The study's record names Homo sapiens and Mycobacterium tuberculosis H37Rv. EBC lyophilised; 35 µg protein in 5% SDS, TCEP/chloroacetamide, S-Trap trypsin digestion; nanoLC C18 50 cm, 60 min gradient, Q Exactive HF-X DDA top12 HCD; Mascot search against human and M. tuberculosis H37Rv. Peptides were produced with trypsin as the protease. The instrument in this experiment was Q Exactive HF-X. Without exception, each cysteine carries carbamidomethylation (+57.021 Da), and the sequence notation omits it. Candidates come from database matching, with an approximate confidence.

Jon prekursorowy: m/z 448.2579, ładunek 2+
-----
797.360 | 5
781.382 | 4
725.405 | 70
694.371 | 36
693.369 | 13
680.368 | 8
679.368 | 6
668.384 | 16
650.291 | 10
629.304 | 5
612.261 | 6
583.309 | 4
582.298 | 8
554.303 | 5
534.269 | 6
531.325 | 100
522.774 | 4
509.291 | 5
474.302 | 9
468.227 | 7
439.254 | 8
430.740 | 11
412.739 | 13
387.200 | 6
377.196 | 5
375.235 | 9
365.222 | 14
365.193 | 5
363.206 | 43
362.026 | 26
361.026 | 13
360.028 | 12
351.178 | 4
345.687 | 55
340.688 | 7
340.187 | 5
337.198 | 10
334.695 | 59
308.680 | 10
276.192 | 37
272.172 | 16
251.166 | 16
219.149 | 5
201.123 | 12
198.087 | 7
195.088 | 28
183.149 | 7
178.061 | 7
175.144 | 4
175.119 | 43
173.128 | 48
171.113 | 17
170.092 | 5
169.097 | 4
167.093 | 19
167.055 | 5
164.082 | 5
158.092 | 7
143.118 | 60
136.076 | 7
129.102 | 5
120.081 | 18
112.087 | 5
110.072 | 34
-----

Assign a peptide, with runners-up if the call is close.
AVGHGVTVR
Estimated probability: 0.99
Could also be: n/a

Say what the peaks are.
110.072 (immonium H) | 112.087 (immonium R-NH3) | 143.118 (a2) | 158.092 (y1-NH3) | 167.093 (internal GH-CO) | 171.113 (b2) | 173.128 (internal VT-CO) | 175.119 (y1) | 195.088 (internal GH) | 201.123 (internal VT) | 334.695 (y6^2) | 337.198 (a4) | 351.178 (internal VGHG) | 363.206 (y7^2) | 365.193 (b4) | 375.235 (y3) | 412.739 (y8^2) | 439.254 (precursor-H2O^2) | 474.302 (y4) | 531.325 (y5) | 668.384 (y6) | 725.405 (y7)

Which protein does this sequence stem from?
Long-chain-fatty-acid--AMP ligase FadD32 (fadD32, O53580, Mycobacterium tuberculosis), residues 583 to 591.

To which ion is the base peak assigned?
For m/z 531.325, the assignment is y5: the last 5 residues (GVTVR), charge 1+.

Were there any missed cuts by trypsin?
The peptide contains none.